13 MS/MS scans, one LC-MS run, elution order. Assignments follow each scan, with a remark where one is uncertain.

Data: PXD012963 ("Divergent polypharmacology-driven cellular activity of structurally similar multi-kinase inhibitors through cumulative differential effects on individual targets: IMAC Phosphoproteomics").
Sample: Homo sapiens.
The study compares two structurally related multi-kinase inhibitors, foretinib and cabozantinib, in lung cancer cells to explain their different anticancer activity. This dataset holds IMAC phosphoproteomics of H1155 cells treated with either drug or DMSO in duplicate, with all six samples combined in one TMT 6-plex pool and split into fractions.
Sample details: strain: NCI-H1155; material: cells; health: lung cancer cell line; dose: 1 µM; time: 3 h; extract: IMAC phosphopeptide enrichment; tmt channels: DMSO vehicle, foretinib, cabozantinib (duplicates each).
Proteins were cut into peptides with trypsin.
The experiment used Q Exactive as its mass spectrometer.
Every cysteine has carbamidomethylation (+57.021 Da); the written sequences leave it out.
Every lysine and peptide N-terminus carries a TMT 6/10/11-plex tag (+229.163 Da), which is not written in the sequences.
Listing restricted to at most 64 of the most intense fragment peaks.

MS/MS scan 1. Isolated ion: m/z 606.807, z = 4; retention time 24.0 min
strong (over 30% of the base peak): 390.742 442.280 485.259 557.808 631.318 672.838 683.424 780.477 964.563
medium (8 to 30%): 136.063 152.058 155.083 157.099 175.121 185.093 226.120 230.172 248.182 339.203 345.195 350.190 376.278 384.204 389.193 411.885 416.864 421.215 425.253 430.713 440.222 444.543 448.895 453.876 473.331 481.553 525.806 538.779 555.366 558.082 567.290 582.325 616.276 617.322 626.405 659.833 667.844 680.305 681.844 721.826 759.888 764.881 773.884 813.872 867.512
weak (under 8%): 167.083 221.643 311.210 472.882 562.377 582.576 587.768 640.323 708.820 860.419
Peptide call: DAS[Phospho]PGRGSHGQTPSPGALPLGR
Conf.: highly likely
Other contenders: none found
Protein: Synapsin-1 (SYN1, P17600)
Stretches of unproven order: A2-H9, P19-G21
Matched peaks: 780.477 [y8], 442.280 [y4], 485.259 [b3-H3PO4], 390.742 [y8(2+)], 683.424 [y7], 964.563 [y10], 631.318 [b11-H3PO4(2+)], 681.844 [b12-H3PO4(2+)], 567.290 [b10-H3PO4(2+)], 867.512 [y9], 721.826 [b12-H2O(2+)], 226.120 [PGA internal], 453.876 [b11(3+)], 538.779 [b9-H3PO4(2+)], 773.884 [b14-H3PO4(2+)], 230.172 [intact tag], 555.366 [y5], 626.405 [y6], 680.305 [b11(2+)], 157.099 [PS-CO internal], 616.276 [b10(2+)], 425.253 [y4-NH3], 185.093 [PS internal], 345.195 [b1], 155.083 [PG internal], 175.121 [y1], 813.872 [b14-H2O(2+)], 339.203 [PGAL internal], 587.768 [b9(2+)], 167.083 [PS-H2O internal], 221.643 [y4(2+)]

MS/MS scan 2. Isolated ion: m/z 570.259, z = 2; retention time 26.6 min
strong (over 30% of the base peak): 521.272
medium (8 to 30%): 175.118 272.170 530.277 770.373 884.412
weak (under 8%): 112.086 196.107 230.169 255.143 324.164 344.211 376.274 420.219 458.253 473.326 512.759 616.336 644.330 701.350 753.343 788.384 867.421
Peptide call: NNWGS[Phospho]PR
Conf.: almost certain
Other contenders: none found
Protein: Integrin alpha-7 (ITGA7, Q13683)
Stretches of unproven order: none
Matched peaks: 521.272 [precursor-H3PO4(2+)], 272.170 [y2], 770.373 [b5-H3PO4], 175.118 [y1], 644.330 [b3], 230.169 [intact tag], 458.253 [b2], 701.350 [b4], 616.336 [a3], 867.421 [b6-H3PO4], 344.211 [b1], 255.143 [y2-NH3], 112.086 [imm. R-NH3]

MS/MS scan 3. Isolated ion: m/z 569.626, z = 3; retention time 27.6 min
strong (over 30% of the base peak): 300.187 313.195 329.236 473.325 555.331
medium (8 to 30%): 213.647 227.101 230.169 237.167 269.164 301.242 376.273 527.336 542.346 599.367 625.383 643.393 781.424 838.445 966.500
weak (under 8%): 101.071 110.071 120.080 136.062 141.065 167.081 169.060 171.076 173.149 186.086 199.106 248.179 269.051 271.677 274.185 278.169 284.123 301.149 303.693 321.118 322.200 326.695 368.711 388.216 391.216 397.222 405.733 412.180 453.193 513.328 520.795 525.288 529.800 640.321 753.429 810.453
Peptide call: VPEPEGQTS[Phospho]PK
Conf.: almost certain
Other contenders: none found
Protein: PAN2-PAN3 deadenylation complex catalytic subunit PAN2 (PAN2, Q504Q3)
Stretches of unproven order: P2-E3, P4-E5
Matched peaks: 555.331 [b3], 473.325 [y2], 329.236 [b1], 781.424 [b5], 230.169 [intact tag], 376.273 [y1], 227.101 [PE internal], 237.167 [y2(2+)], 838.445 [b6], 542.346 [y3-H3PO4], 301.242 [a1], 643.393 [y4-H3PO4], 966.500 [b7], 527.336 [a3], 199.106 [PE-CO internal], 753.429 [a5], 186.086 [GQ internal], 412.180 [PEGQ internal], 271.677 [y3-H3PO4(2+)], 284.123 [PEG internal], 101.071 [imm. Q], 810.453 [a6], 322.200 [y4-H3PO4(2+)], 640.321 [y3], 453.193 [PEPE internal], 269.051 [TS[Phospho] internal]

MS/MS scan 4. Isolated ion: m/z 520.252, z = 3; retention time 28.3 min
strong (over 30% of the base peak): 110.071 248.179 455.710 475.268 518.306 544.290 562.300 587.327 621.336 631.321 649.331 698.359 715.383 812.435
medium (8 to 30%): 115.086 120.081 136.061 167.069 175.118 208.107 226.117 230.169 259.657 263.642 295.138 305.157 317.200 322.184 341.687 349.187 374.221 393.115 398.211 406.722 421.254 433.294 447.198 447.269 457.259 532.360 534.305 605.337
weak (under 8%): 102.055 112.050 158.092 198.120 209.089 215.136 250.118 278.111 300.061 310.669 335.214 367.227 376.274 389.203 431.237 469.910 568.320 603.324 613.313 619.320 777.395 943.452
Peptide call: SGTSSPQS[Phospho]PVFR
Conf.: almost certain
Other contenders: none found
Protein: Actin filament-associated protein 1 (AFAP1, Q8N556)
Stretches of unproven order: P6-S8
Matched peaks: 649.331 [b5], 518.306 [y4], 562.300 [b4], 587.327 [y5-H3PO4], 621.336 [a5], 544.290 [b4-H2O], 475.268 [b3], 715.383 [y6-H3PO4], 631.321 [b5-H2O], 812.435 [y7-H3PO4], 455.710 [y7(2+)], 230.169 [intact tag], 226.117 [PQ internal], 175.118 [y1], 120.081 [imm. F], 406.722 [y7-H3PO4(2+)], 374.221 [b2], 322.184 [y2], 534.305 [a4], 421.254 [y3], 457.259 [b3-H2O], 447.269 [a3], 259.657 [y4(2+)], 393.115 [PQS[Phospho] internal], 305.157 [y2-NH3], 447.198 [y7-NH3(2+)], 317.200 [b1], 198.120 [PQ-CO internal], 158.092 [y1-NH3]

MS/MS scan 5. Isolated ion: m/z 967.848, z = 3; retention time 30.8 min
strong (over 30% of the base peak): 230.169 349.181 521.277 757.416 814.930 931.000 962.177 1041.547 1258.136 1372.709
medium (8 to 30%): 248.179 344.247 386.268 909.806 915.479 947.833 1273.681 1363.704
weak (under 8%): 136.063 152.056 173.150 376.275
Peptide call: RPLLAFACDDKDGKYDSSR
Conf.: highly likely
Other contenders: none found
Protein: THO complex subunit 3 (THOC3, Q96J01)
Stretches of unproven order: P2-D9, K11-D12, G13-D16, S17-R19
Matched peaks: 962.177 [precursor-NH3(3+)], 757.416 [y9(2+)], 931.000 [b12(2+)], 521.277 [y7(2+)], 349.181 [y3], 814.930 [y10(2+)], 1041.547 [y7], 230.169 [intact tag], 386.268 [b1], 1273.681 [b9]

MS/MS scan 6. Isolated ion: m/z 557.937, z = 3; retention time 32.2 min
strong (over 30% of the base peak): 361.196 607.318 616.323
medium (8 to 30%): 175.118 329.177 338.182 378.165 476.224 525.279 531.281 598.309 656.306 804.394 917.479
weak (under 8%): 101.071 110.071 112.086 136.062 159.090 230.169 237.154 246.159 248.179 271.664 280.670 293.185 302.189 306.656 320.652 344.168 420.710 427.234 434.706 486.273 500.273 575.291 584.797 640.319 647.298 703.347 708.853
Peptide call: SRS[Phospho]DITQVDWR
Conf.: more likely than not
Other contenders: S[Phospho]RSDITQVDWR (less likely)
The doubt is over which residue is modified.
Protein: Pleckstrin homology domain-containing family M member 3 (PLEKHM3, Q6ZWE6)
Matched peaks, assuming the first: 361.196 [y2], 607.318 [b9-H3PO4(2+)], 329.177 [b4-H3PO4(2+)], 378.165 [b4(2+)], 656.306 [b9(2+)], 525.279 [precursor-H3PO4(3+)], 175.118 [y1], 476.224 [y3], 804.394 [y6], 917.479 [y7], 500.273 [b7-H3PO4(2+)], 159.090 [imm. W], 344.168 [y2-NH3], 271.664 [b3-H3PO4(2+)], 647.298 [b9-H2O(2+)], 320.652 [b3(2+)], 703.347 [y5], 237.154 [b2(2+)], 575.291 [y4], 434.706 [b5(2+)], 230.169 [intact tag], 112.086 [imm. R-NH3], 101.071 [imm. Q]

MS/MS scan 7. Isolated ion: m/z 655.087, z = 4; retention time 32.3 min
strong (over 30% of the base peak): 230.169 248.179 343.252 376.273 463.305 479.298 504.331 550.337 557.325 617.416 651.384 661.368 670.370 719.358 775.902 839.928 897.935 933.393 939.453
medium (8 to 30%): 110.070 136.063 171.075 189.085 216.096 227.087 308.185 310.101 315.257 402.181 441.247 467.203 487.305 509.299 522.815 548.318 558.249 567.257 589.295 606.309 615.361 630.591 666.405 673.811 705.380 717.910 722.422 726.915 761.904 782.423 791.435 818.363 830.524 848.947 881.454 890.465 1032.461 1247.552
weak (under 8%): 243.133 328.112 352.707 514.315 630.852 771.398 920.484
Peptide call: IPCKSS[Phospho]PELEDTATSSK
Conf.: highly likely
Other contenders: none found
Protein: Proliferation marker protein Ki-67 (MKI67, P46013)
Stretches of unproven order: P2-K4, P7-E8, E10-D11
Matched peaks: 557.325 [b6-H3PO4(2+)], 719.358 [b8(2+)], 376.273 [y1], 550.337 [y3], 463.305 [y2], 651.384 [y4], 230.169 [intact tag], 343.252 [b1], 775.902 [b9(2+)], 479.298 [b4(2+)], 939.453 [b12-H2O(2+)], 670.370 [b8-H3PO4(2+)], 897.935 [b11(2+)], 848.947 [b11-H3PO4(2+)], 726.915 [b9-H3PO4(2+)], 315.257 [a1], 791.435 [b10-H3PO4(2+)], 722.422 [y5], 189.085 [TS internal], 171.075 [TS-H2O internal], 522.815 [b5(2+)], 630.591 [precursor-H3PO4(4+)], 606.309 [b6(2+)], 243.133 [EL internal], 920.484 [y7-H2O], 352.707 [y5-H2O(2+)]

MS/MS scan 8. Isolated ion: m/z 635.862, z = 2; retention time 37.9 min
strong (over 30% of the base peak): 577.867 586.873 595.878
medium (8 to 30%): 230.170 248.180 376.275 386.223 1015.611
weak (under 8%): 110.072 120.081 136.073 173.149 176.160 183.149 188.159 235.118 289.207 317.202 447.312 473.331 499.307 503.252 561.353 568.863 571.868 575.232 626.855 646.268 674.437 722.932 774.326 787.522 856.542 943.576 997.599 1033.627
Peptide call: SS[Phospho]ILNAK
Conf.: about even
Other contenders: SS[Phospho]LLNAK (about even)
The sequence fits with Ile and with Leu.
Matched peaks, assuming the first: 586.873 [precursor-H3PO4(2+)], 230.170 [intact tag], 386.223 [b2-H3PO4], 376.275 [y1], 561.353 [y3], 674.437 [y4], 787.522 [y5], 626.855 [precursor-H2O(2+)], 317.202 [b1], 447.312 [y2], 499.307 [b3-H3PO4], 856.542 [y6-H3PO4], 289.207 [a1]

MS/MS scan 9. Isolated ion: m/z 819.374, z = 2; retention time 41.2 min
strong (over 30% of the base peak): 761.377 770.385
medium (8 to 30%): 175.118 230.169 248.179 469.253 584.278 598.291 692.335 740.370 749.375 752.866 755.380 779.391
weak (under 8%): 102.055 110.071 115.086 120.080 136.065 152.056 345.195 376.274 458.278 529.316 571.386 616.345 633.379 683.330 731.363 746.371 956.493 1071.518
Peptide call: DLASS[Phospho]RDDFFR
Conf.: highly likely
Other contenders: DLAS[Phospho]SRDDFFR (less likely)
The doubt is over which residue is modified.
Protein: Protein FAM171A2 (FAM171A2, A8MVW0)
Stretches of unproven order: S5-D7
Matched peaks, assuming the first: 770.385 [precursor-H3PO4(2+)], 469.253 [y3], 598.291 [y10-H3PO4(2+)], 230.169 [intact tag], 584.278 [y4], 175.118 [y1], 345.195 [b1], 1071.518 [b8-H3PO4], 956.493 [b7-H3PO4], 683.330 [b10-H3PO4(2+)], 529.316 [b3], 120.080 [imm. F], 616.345 [b4], 458.278 [b2]

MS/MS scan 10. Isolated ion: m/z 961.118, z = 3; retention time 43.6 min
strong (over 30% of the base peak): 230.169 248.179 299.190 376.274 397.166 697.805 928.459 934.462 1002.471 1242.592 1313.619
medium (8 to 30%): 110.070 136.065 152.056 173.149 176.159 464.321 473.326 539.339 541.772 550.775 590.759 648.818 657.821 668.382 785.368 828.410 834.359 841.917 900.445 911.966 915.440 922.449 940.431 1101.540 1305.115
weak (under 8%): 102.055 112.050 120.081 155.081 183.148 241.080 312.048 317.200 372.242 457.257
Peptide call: S[Phospho]PSEARQDVDLCLVSSCEYK
Conf.: highly likely
Other contenders: none found
Protein: Microtubule-associated protein 1B (MAP1B, P46821)
Stretches of unproven order: P2-D8, V9-D10, L11-C12
Matched peaks: 928.459 [precursor-H3PO4(3+)], 230.169 [intact tag], 1002.471 [y6], 697.805 [b10(2+)], 397.166 [b1], 376.274 [y1], 915.440 [y5], 539.339 [y2], 834.359 [b12(2+)], 648.818 [b10-H3PO4(2+)], 1101.540 [y7], 940.431 [b14(2+)], 828.410 [y4], 590.759 [b8(2+)], 841.917 [b13-H3PO4(2+)], 785.368 [b12-H3PO4(2+)], 541.772 [b8-H3PO4(2+)], 668.382 [y3], 102.055 [imm. E]

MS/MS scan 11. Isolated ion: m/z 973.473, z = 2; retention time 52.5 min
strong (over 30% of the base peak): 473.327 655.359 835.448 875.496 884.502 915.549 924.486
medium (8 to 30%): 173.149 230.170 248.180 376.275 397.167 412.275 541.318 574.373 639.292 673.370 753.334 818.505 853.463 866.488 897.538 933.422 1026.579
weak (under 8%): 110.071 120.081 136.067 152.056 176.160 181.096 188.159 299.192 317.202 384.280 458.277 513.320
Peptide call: S[Phospho]LENPT[Phospho]PPFTPK
Conf.: almost certain
Other contenders: none found
Protein: Rho guanine nucleotide exchange factor 11 (ARHGEF11, O15085)
Stretches of unproven order: L2-E3, P5-T6, P8-F9
Matched peaks: 915.549 [y6], 473.327 [y2], 924.486 [precursor-H3PO4(2+)], 655.359 [b4-H3PO4], 933.422 [b6-H3PO4], 230.170 [intact tag], 753.334 [b4], 541.318 [b3-H3PO4], 574.373 [y3], 818.505 [y5], 376.275 [y1], 897.538 [y6-H2O], 412.275 [b2-H3PO4], 639.292 [b3], 397.167 [b1], 458.277 [y6(2+)], 120.081 [imm. F]

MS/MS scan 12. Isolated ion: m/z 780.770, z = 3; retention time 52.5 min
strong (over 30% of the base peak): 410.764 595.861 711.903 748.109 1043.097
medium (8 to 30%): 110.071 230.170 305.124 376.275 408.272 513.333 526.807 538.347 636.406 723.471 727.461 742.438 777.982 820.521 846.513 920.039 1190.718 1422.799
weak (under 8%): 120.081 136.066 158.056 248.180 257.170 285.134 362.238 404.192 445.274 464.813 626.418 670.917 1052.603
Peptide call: LKDLFDYS[Phospho]PPLHK
Conf.: almost certain
Other contenders: none found
Protein: Bcl-2-associated transcription factor 1 (BCLAF1, Q9NYF8)
Stretches of unproven order: L1-D3, Y7-S8
Matched peaks: 748.109 [precursor-H3PO4(3+)], 595.861 [b6(2+)], 410.764 [y5(2+)], 711.903 [b8-H3PO4(2+)], 408.272 [b3(2+)], 230.170 [intact tag], 376.275 [y1], 723.471 [y4], 820.521 [y5], 526.807 [y7-H3PO4(2+)], 513.333 [y2], 1190.718 [b6], 1422.799 [b8-H3PO4], 538.347 [b5(2+)], 110.071 [imm. H], 1052.603 [y7-H3PO4], 362.238 [y4(2+)], 464.813 [b4(2+)], 626.418 [y3], 257.170 [y2(2+)], 445.274 [y6-H3PO4(2+)], 120.081 [imm. F]

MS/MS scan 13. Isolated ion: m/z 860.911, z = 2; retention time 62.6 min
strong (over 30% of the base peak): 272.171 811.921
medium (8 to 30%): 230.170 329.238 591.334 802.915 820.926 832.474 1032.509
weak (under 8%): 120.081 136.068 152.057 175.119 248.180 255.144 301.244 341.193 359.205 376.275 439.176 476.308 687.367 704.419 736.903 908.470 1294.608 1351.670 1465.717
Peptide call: VFDLQFSTDS[Phospho]PR
Conf.: highly likely
Other contenders: VFDLQFS[Phospho]TDSPR (less likely)
The doubt is over which residue is modified.
Protein: Condensin complex subunit 2 (NCAPH, Q15003)
Stretches of unproven order: F6-S10
Matched peaks, assuming the first: 811.921 [precursor-H3PO4(2+)], 272.171 [y2], 591.334 [b3], 230.170 [intact tag], 832.474 [b5], 1032.509 [y9-H3PO4], 329.238 [b1], 1351.670 [b10-H3PO4], 1294.608 [y11-H3PO4], 301.244 [a1], 175.119 [y1], 704.419 [b4], 341.193 [y3-H3PO4], 476.308 [b2], 255.144 [y2-NH3], 120.081 [imm. F]